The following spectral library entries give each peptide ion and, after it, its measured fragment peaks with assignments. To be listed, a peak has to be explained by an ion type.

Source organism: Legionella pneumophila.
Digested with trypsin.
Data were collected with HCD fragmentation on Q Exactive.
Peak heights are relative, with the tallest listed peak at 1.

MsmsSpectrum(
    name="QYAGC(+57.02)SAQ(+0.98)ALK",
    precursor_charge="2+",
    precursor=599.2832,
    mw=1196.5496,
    peak_list=[(101.071,0.21,"a1"),(129.066,0.15,"internal AG"),(129.102,0.40,"y1-H2O"),(130.086,0.29,"y1-NH3"),(133.043,0.19,"imm. C(cam)"),(136.076,0.38,"imm. Y"),(147.113,0.69,"y1"),(159.076,0.04,"internal SA"),(201.087,0.07,"internal AQ(+0.98)"),(218.060,0.04,"internal GC(+57.02)"),(260.197,0.31,"y2"),(264.134,0.69,"a2"),(274.119,0.31,"b2-H2O"),(275.103,0.17,"b2-NH3"),(289.096,0.08,"internal AGC(+57.02)"),(292.129,0.18,"b2"),(331.234,0.31,"y3"),(345.156,0.08,"b3-H2O"),(346.140,0.48,"b3-NH3"),(359.156,0.13,"internal SAQ(+0.98)A"),(363.166,0.19,"b3"),(389.692,0.11,"y7²⁺"),(403.161,0.18,"b4-NH3"),(420.188,0.10,"b4"),(460.277,0.15,"y4"),(531.313,0.21,"y5"),(563.192,0.04,"b5-NH3"),(590.277,0.78,"precursor-H2O²⁺"),(618.346,0.78,"y6"),(720.277,0.09,"b7-H2O"),(778.378,0.37,"y7"),(835.399,1.00,"y8"),(849.321,0.31,"b8-H2O"),(906.435,0.97,"y9"),(920.358,0.33,"b9-H2O"),(1033.442,0.17,"b10-H2O"),(1069.499,0.09,"y10")]
)
Est. probability: 99%